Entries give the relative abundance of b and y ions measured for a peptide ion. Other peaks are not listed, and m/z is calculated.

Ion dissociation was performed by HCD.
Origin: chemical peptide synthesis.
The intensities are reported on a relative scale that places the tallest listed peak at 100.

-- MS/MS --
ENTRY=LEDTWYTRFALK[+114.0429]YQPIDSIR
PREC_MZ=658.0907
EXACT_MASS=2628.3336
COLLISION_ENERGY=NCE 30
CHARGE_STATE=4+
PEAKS
Mz 243.134 Int 24 = b2
Mz 350.703 Int 15 = y6++
Mz 358.161 Int 6 = b3
Mz 375.235 Int 8 = y3
Mz 459.209 Int 2 = b4
Mz 490.262 Int 15 = y4
Mz 603.346 Int 6 = y5
Mz 606.788 Int 1 = b9++
Mz 617.333 Int 4 = y9++
Mz 642.306 Int 3 = b10++
Mz 662.358 Int 1 = y15+++
Mz 673.875 Int 2 = y10++
Mz 698.848 Int 5 = b11++
Mz 700.399 Int 100 = y6
Mz 724.385 Int 2 = y16+++
Mz 758.067 Int 1 = y17+++
Mz 796.410 Int 3 = y18+++
Mz 819.917 Int 1 = b12++
Mz 828.457 Int 13 = y7
Mz 839.424 Int 2 = y19+++
Mz 860.978 Int 2 = y13++
Mz 911.502 Int 6 = y14++
Mz 991.521 Int 12 = y8
Mz 993.034 Int 11 = y15++
Mz 1086.073 Int 4 = y16++
Mz 1136.597 Int 2 = y17++
Mz 1171.576 Int 4 = b18++
Mz 1233.659 Int 1 = y9
Mz 1283.605 Int 5 = b10
Mz 1396.690 Int 3 = b11

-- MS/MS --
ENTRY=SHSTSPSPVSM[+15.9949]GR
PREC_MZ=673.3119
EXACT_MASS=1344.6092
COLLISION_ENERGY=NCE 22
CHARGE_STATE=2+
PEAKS
Mz 225.098 Int 92 = b2
Mz 232.140 Int 3 = y2
Mz 312.130 Int 26 = b3
Mz 413.178 Int 19 = b4
Mz 466.208 Int 8 = y4
Mz 500.210 Int 71 = b5
Mz 561.266 Int 4 = y11++
Mz 629.796 Int 9 = y12++
Mz 662.329 Int 15 = y6
Mz 684.295 Int 10 = b7
Mz 846.414 Int 100 = y8
Mz 880.416 Int 4 = b9
Mz 933.446 Int 31 = y9
Mz 1034.494 Int 27 = y10
Mz 1121.526 Int 80 = y11

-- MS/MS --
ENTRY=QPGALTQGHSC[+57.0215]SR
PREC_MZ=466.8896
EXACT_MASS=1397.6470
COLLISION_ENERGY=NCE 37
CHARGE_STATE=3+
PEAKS
Mz 175.119 Int 15 = y1
Mz 226.119 Int 6 = b2
Mz 262.151 Int 10 = y2
Mz 323.640 Int 24 = y5++
Mz 352.151 Int 13 = y6++
Mz 416.180 Int 6 = y7++
Mz 422.182 Int 23 = y3
Mz 466.704 Int 23 = y8++
Mz 509.214 Int 100 = y4
Mz 523.246 Int 5 = y9++
Mz 558.764 Int 1 = y10++
Mz 587.275 Int 3 = y11++
Mz 646.273 Int 32 = y5
Mz 703.294 Int 91 = y6
Mz 831.353 Int 28 = y7
Mz 932.400 Int 19 = y8
Mz 1045.484 Int 2 = y9

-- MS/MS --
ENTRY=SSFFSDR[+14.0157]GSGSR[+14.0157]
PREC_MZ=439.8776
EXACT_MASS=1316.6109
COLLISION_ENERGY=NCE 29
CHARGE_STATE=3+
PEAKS
Mz 175.071 Int 11 = b2
Mz 189.135 Int 5 = y1
Mz 322.140 Int 1 = b3
Mz 324.183 Int 15 = y6++
Mz 381.696 Int 4 = y7++
Mz 425.212 Int 60 = y8++
Mz 477.242 Int 7 = y5
Mz 498.746 Int 100 = y9++
Mz 572.281 Int 99 = y10++
Mz 615.797 Int 18 = y11++

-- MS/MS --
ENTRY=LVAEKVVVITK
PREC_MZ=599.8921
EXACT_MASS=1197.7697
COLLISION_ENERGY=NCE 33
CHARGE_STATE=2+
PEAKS
Mz 147.113 Int 44 = y1
Mz 213.160 Int 100 = b2
Mz 248.160 Int 91 = y2
Mz 284.197 Int 28 = b3
Mz 361.245 Int 31 = y3
Mz 370.239 Int 2 = b7++
Mz 393.776 Int 22 = y7++
Mz 413.239 Int 12 = b4
Mz 419.773 Int 1 = b8++
Mz 458.297 Int 7 = y8++
Mz 460.313 Int 36 = y4
Mz 493.816 Int 83 = y9++
Mz 541.334 Int 13 = b5
Mz 543.350 Int 54 = y10++
Mz 559.381 Int 40 = y5
Mz 640.403 Int 36 = b6
Mz 658.450 Int 48 = y6
Mz 739.471 Int 51 = b7
Mz 786.545 Int 38 = y7
Mz 838.540 Int 27 = b8
Mz 915.587 Int 26 = y8
Mz 951.624 Int 9 = b9
Mz 986.624 Int 84 = y9
Mz 1052.671 Int 2 = b10
Mz 1085.693 Int 6 = y10

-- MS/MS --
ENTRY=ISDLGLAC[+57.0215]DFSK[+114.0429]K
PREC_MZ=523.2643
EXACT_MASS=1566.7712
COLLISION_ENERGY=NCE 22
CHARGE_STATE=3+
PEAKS
Mz 147.113 Int 3 = y1
Mz 201.123 Int 20 = b2
Mz 312.179 Int 4 = y4++
Mz 316.150 Int 11 = b3
Mz 369.693 Int 2 = y5++
Mz 389.251 Int 3 = y2
Mz 429.234 Int 5 = b4
Mz 449.708 Int 16 = y6++
Mz 476.283 Int 18 = y3
Mz 485.227 Int 19 = y7++
Mz 486.256 Int 13 = b5
Mz 541.769 Int 6 = y8++
Mz 570.279 Int 27 = y9++
Mz 599.340 Int 15 = b6
Mz 623.351 Int 14 = y4
Mz 626.821 Int 16 = y10++
Mz 670.377 Int 8 = b7
Mz 684.335 Int 52 = y11++
Mz 727.851 Int 100 = y12++
Mz 738.378 Int 25 = y5
Mz 830.408 Int 1 = b8
Mz 898.409 Int 19 = y6
Mz 945.435 Int 6 = b9
Mz 969.446 Int 14 = y7
Mz 1082.530 Int 1 = y8
Mz 1139.551 Int 2 = y9

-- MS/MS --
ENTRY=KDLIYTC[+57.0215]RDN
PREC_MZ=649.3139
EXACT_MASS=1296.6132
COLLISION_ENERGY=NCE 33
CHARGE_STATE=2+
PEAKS
Mz 133.061 Int 2 = y1
Mz 244.129 Int 38 = b2
Mz 357.213 Int 34 = b3
Mz 404.189 Int 4 = y3
Mz 470.297 Int 14 = b4
Mz 564.219 Int 12 = y4
Mz 583.287 Int 3 = b9++
Mz 633.361 Int 3 = b5
Mz 665.267 Int 37 = y5
Mz 828.331 Int 100 = y6
Mz 941.415 Int 35 = y7
Mz 1054.499 Int 29 = y8
Mz 1169.526 Int 31 = y9

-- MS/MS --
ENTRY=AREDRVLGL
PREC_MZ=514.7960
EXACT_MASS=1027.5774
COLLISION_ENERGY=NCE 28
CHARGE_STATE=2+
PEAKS
Mz 132.102 Int 83 = y1
Mz 189.123 Int 100 = y2
Mz 228.146 Int 17 = b2
Mz 302.207 Int 11 = y3
Mz 314.662 Int 33 = b5++
Mz 357.188 Int 22 = b3
Mz 364.196 Int 17 = b6++
Mz 420.738 Int 44 = b7++
Mz 449.249 Int 50 = b8++
Mz 472.215 Int 72 = b4
Mz 479.277 Int 17 = y8++
Mz 557.377 Int 89 = y5
Mz 672.404 Int 39 = y6
Mz 801.446 Int 83 = y7

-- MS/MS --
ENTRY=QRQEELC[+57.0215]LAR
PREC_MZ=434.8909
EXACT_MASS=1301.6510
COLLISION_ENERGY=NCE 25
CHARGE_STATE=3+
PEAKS
Mz 175.119 Int 8 = y1
Mz 180.124 Int 2 = y3++
Mz 246.156 Int 24 = y2
Mz 260.139 Int 14 = y4++
Mz 271.638 Int 4 = b4++
Mz 285.167 Int 3 = b2
Mz 316.681 Int 6 = y5++
Mz 336.159 Int 15 = b5++
Mz 359.240 Int 50 = y3
Mz 392.701 Int 4 = b6++
Mz 413.226 Int 2 = b3
Mz 472.716 Int 2 = b7++
Mz 519.271 Int 100 = y4
Mz 542.268 Int 11 = b4
Mz 587.803 Int 4 = y9++
Mz 632.355 Int 32 = y5
Mz 671.311 Int 49 = b5
Mz 761.397 Int 5 = y6
Mz 784.395 Int 15 = b6
Mz 944.425 Int 2 = b7

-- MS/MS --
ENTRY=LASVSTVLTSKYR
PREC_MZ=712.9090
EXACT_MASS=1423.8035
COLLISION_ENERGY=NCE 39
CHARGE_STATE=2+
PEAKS
Mz 175.119 Int 33 = y1
Mz 185.128 Int 88 = b2
Mz 272.160 Int 61 = b3
Mz 338.182 Int 13 = y2
Mz 371.229 Int 3 = b4
Mz 384.224 Int 5 = y6++
Mz 433.758 Int 3 = y7++
Mz 458.261 Int 1 = b5
Mz 466.277 Int 11 = y3
Mz 484.282 Int 6 = y8++
Mz 527.798 Int 6 = y9++
Mz 553.309 Int 22 = y4
Mz 577.332 Int 2 = y10++
Mz 620.848 Int 1 = y11++
Mz 654.357 Int 49 = y5
Mz 767.441 Int 73 = y6
Mz 866.509 Int 36 = y7
Mz 967.557 Int 39 = y8
Mz 1054.589 Int 100 = y9
Mz 1153.658 Int 14 = y10
Mz 1240.690 Int 24 = y11
Mz 1311.727 Int 7 = y12

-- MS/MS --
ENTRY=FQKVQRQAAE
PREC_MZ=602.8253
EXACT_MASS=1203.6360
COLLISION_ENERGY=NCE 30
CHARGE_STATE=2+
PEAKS
Mz 148.060 Int 17 = y1
Mz 219.098 Int 11 = y2
Mz 276.134 Int 67 = b2
Mz 404.229 Int 13 = b3
Mz 465.262 Int 95 = y8++
Mz 493.780 Int 31 = b8++
Mz 503.298 Int 20 = b4
Mz 529.299 Int 71 = b9++
Mz 702.353 Int 49 = y6
Mz 801.421 Int 82 = y7
Mz 929.516 Int 100 = y8

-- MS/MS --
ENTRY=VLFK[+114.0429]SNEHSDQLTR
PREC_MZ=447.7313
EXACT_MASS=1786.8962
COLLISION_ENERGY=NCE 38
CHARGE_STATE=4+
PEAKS
Mz 175.119 Int 33 = y1
Mz 213.160 Int 26 = b2
Mz 276.167 Int 51 = y2
Mz 389.251 Int 29 = y3
Mz 428.717 Int 33 = y7++
Mz 493.239 Int 4 = y8++
Mz 517.309 Int 62 = y4
Mz 550.260 Int 11 = y9++
Mz 593.776 Int 51 = y10++
Mz 632.336 Int 33 = y5
Mz 714.845 Int 13 = y11++
Mz 719.368 Int 100 = y6
Mz 788.379 Int 4 = y12++
Mz 856.427 Int 44 = y7
Mz 985.470 Int 16 = y8
Mz 1099.513 Int 9 = y9
Mz 1186.545 Int 19 = y10

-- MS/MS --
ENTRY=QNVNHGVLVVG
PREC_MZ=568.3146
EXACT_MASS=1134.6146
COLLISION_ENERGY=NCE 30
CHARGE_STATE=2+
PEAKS
Mz 175.108 Int 89 = y2
Mz 243.109 Int 8 = b2
Mz 274.176 Int 7 = y3
Mz 325.654 Int 7 = b6++
Mz 342.177 Int 2 = b3
Mz 375.188 Int 40 = b7++
Mz 387.260 Int 1 = y4
Mz 431.730 Int 100 = b8++
Mz 481.264 Int 25 = b9++
Mz 593.279 Int 5 = b5
Mz 650.300 Int 5 = b6
Mz 749.369 Int 33 = b7
Mz 862.453 Int 72 = b8
Mz 893.520 Int 1 = y9
Mz 961.521 Int 58 = b9
Mz 1007.563 Int 1 = y10

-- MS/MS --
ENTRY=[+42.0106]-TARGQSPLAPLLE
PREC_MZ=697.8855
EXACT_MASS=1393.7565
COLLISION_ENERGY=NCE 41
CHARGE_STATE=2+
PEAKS
Mz 148.060 Int 16 = y1
Mz 261.145 Int 49 = y2
Mz 322.162 Int 6 = b6++
Mz 370.688 Int 15 = b7++
Mz 371.204 Int 11 = b3
Mz 374.229 Int 3 = y3
Mz 427.230 Int 5 = b8++
Mz 428.225 Int 4 = b4
Mz 462.749 Int 2 = b9++
Mz 471.281 Int 24 = y4
Mz 511.275 Int 4 = b10++
Mz 542.318 Int 2 = y5
Mz 556.284 Int 9 = b5
Mz 643.316 Int 41 = b6
Mz 740.369 Int 3 = b7
Mz 853.453 Int 45 = b8
Mz 924.490 Int 100 = b9
Mz 1021.543 Int 2 = b10
Mz 1134.627 Int 13 = b11